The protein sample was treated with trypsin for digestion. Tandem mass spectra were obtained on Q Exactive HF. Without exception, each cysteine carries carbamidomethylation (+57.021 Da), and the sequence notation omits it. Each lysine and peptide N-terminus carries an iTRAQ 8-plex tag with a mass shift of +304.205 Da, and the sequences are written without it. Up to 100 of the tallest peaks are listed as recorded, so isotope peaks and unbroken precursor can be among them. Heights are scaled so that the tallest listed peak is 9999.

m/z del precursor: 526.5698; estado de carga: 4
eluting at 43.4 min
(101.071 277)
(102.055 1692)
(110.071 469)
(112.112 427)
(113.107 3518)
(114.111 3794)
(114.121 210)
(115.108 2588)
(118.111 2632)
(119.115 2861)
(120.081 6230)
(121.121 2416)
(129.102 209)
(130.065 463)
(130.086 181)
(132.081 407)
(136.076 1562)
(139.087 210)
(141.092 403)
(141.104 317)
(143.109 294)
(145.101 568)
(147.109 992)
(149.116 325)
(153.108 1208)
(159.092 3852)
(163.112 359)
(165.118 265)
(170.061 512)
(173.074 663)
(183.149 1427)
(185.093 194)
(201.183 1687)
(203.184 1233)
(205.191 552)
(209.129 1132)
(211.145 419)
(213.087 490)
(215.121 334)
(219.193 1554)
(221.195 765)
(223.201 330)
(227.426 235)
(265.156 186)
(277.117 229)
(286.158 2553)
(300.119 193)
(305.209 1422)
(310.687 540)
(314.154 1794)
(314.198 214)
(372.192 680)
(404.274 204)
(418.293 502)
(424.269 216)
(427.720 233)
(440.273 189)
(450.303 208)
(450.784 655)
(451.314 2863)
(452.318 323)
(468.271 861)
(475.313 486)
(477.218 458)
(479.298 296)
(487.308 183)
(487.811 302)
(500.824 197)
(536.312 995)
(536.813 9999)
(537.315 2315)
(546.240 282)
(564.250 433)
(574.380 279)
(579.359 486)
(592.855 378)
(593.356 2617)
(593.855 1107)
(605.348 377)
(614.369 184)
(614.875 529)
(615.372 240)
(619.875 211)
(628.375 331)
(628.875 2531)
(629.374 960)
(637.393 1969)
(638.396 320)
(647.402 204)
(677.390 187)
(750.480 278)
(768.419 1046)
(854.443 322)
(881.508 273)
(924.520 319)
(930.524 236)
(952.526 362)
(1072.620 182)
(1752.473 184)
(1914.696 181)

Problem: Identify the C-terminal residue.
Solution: Lysine [K].

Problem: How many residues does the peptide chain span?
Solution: A total of 10 residues.

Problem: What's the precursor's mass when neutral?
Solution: In daltons, 2102.250, from (m/z − 1.00728) × 4.

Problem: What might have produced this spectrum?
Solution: YKGDLAPLWK
Match probability: 99%

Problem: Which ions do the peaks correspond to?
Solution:
- b4 2+, 536.813
- immonium W, 159.092
- tag reporter, 114.111
- tag reporter, 113.107
- y1, 451.314
- tag reporter, 119.115
- tag reporter, 118.111
- b5 2+, 593.356
- tag reporter, 115.108
- b6 2+, 628.875
- tag reporter, 121.121
- b4 2+ iso1, 537.315
- y2, 637.393
- immonium Y, 136.076
- PL-CO internal, 183.149
- whole tag, 305.209
- b5 2+ iso1, 593.855
- b6 2+ iso1, 629.374
- b1, 468.271
- b2 2+, 450.784
- y2-NH3 2+, 310.687
- PL internal, 211.145
- KGD internal, 605.348
- y1 iso1, 452.318
- y2 iso1, 638.396
- b3 2+, 479.298
- y3, 750.480
- y4 2+, 424.269
- b6-H2O 2+, 619.875
- tag reporter, 114.121
- a1, 440.273
- b7 2+, 677.390
- b4, 1072.620

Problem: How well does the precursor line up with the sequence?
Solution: Theoretical m/z 526.5737; mass error -7.4 ppm.